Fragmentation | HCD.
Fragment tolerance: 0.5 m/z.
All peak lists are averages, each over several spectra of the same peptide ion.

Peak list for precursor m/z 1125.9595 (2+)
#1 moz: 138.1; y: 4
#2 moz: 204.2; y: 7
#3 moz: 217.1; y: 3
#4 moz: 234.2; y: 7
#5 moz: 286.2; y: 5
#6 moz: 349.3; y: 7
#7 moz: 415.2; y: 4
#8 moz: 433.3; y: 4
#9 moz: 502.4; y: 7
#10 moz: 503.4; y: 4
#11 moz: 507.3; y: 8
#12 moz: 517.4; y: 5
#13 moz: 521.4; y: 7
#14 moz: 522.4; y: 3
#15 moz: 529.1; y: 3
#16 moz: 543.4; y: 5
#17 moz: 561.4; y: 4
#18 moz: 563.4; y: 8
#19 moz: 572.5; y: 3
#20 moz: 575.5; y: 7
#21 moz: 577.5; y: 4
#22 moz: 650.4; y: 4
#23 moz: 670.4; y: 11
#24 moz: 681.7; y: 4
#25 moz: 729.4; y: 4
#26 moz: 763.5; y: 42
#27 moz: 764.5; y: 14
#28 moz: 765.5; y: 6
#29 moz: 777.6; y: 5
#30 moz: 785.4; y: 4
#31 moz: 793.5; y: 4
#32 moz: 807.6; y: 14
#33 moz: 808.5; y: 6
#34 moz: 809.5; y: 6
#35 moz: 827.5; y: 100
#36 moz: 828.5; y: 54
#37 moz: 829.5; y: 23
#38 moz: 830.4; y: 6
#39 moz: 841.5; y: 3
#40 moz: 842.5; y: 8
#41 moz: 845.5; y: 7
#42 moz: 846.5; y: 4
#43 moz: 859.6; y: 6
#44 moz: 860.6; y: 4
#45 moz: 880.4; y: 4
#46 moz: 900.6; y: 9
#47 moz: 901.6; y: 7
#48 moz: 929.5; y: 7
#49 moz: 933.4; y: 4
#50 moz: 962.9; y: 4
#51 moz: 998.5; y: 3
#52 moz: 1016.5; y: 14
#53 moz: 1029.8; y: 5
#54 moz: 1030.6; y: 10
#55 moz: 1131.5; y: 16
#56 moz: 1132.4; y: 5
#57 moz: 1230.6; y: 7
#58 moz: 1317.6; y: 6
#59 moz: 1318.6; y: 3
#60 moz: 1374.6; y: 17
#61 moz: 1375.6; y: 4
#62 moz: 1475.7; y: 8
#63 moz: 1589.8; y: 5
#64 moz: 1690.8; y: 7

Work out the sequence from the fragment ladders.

Neutral precursor mass: 2249.904 Da, from m/z 1125.9595 at charge 2+.

y series, C-terminal end first, starting from the mass of water plus a proton (19.018):
y2 234.2: +215.2 = possibly K/Q + S, or N + T
y3 349.3: +115.1 = D
y5 507.3: +158.0 = possibly A + S, or G + T
y6 670.4: +163.1 = Y
y7 785.4: +115.0 = D
y8 842.5: +57.1 = G
y9 929.5: +87.0 = S
y10 1016.5: +87.0 = S
y11 1131.5: +115.0 = D
y12 1230.6: +99.1 = V
y13 1317.6: +87.0 = S
y14 1374.6: +57.0 = G
y15 1475.7: +101.1 = T
y16 1589.8: +114.1 = N
y17 1690.8: +101.0 = T
Final y -> MH+: 560.1 = a stretch that the mass alone does not identify

b ladder from the N-terminus, baseline proton = 1.007:
b? 433.3: +432.3 = a stretch that the mass alone does not identify
b? 561.4: +128.1 = K/Q

These singly charged ions give only part of the sequence: <gap 432.3>(K/Q)TNTGSVDSSGDY<gap 158.0>D<gap 215.2>.

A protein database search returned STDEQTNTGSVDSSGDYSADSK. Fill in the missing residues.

432.3 = STDE (calculated 432.149)
158.0 = SA (calculated 158.069)
215.2 = SK (calculated 215.127)
Peptide mass: 2249.904 Da (calculated).

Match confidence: 0.99
Annotation: 234.2 y2, 349.3 y3, 507.3 y5, 670.4 y6, 785.4 y7, 842.5 y8, 929.5 y9, 1016.5 y10, 1131.5 y11, 1230.6 y12, 1317.6 y13, 1374.6 y14, 1475.7 y15, 1589.8 y16, 1690.8 y17, 433.3 b4, 561.4 b5, 217.1 y2-NH3, 998.5 y10-H2O, 286.2 b3-H2O, 415.2 b4-H2O, 543.4 b5-H2O, 859.6 b8-H2O, 860.6 b8-H2O isotope, 1132.4 y11 isotope, 1318.6 y13 isotope, 1375.6 y14 isotope